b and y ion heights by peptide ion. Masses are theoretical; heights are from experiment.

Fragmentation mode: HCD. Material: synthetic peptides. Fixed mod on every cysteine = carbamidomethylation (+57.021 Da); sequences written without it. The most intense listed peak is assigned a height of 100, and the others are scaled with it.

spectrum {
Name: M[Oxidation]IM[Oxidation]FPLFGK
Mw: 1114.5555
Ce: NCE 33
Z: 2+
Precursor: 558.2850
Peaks
147.113; 33% "y1"
204.134; 79% "y2"
261.127; 25% "b2"
351.203; 69% "y3"
408.162; 39% "b3"
484.767; 13% "y8 2+"
555.231; 10% "b4"
561.340; 100% "y5"
708.408; 49% "y6"
765.367; 11% "b6"
855.443; 71% "y7"
}

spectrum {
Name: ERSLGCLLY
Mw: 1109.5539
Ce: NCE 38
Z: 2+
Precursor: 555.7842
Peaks
182.081; 49% "y1"
286.151; 6% "b2"
295.165; 13% "y2"
373.183; 3% "b3"
486.267; 5% "b4"
543.289; 19% "b5"
703.319; 100% "b6"
816.403; 76% "b7"
929.487; 17% "b8"
}

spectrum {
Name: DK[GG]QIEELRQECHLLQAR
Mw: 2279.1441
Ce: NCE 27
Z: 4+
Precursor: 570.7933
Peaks
175.119; 3% "y1"
300.695; 3% "y5 2+"
358.172; 15% "b2"
369.224; 7% "y6 2+"
374.215; 11% "y3"
449.240; 18% "y7 2+"
475.258; 26% "y11 3+"
486.231; 9% "b3"
487.299; 36% "y4"
513.761; 3% "y8 2+"
518.272; 13% "y12 3+"
560.930; 13% "b12 3+"
561.286; 37% "y13 3+"
598.625; 6% "b13 3+"
598.981; 67% "y14 3+"
599.315; 66% "b4"
600.383; 22% "y5"
636.320; 74% "b14 3+"
641.667; 100% "y15 3+"
692.347; 6% "b10 2+"
722.380; 4% "y16 3+"
728.357; 3% "b5"
772.362; 6% "b11 2+"
776.904; 5% "y12 2+"
840.892; 9% "b12 2+"
841.426; 28% "y13 2+"
897.968; 8% "y14 2+"
961.997; 3% "y15 2+"
1026.515; 3% "y8"
}

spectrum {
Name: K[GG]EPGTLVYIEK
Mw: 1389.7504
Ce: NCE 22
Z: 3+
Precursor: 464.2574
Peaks
147.113; 4% "y1"
263.635; 1% "b4 2+"
276.155; 9% "y2"
276.655; 14% "y4 2+"
314.158; 3% "b5 2+"
326.189; 19% "y5 2+"
370.701; 4% "b6 2+"
372.188; 12% "b2"
382.731; 7% "y6 2+"
389.239; 19% "y3"
420.235; 7% "b7 2+"
433.255; 2% "y7 2+"
510.292; 22% "y9 2+"
526.262; 9% "b4"
552.303; 100% "y4"
627.310; 49% "b5"
651.371; 74% "y5"
740.394; 53% "b6"
764.455; 16% "y6"
839.462; 8% "b7"
865.503; 3% "y7"
922.524; 2% "y8"
1002.525; 1% "b8"
1019.577; 2% "y9"
}

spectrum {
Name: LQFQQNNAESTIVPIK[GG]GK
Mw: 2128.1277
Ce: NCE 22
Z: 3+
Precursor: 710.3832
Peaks
147.113; 1% "y1"
242.150; 10% "b2"
328.708; 20% "y5 2+"
378.242; 10% "y6 2+"
389.218; 3% "b3"
446.272; 3% "y3"
517.277; 4% "b4"
559.356; 3% "y4"
645.336; 5% "b5"
656.409; 100% "y5"
755.477; 47% "y6"
759.378; 2% "b6"
868.561; 10% "y7"
873.421; 2% "b7"
944.500; 13% "y16 2+"
969.609; 4% "y8"
1056.641; 4% "y9"
1073.501; 4% "b9"
1261.581; 6% "b11"
1374.665; 3% "b12"
}

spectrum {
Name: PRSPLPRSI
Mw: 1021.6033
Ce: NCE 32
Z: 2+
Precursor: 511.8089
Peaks
132.102; 12% "y1"
219.134; 8% "y2"
254.161; 52% "b2"
341.193; 16% "b3"
402.746; 52% "b7 2+"
438.246; 8% "b4"
446.262; 20% "b8 2+"
463.283; 16% "y8 2+"
472.288; 16% "y4"
551.330; 68% "b5"
682.425; 52% "y6"
769.457; 100% "y7"
}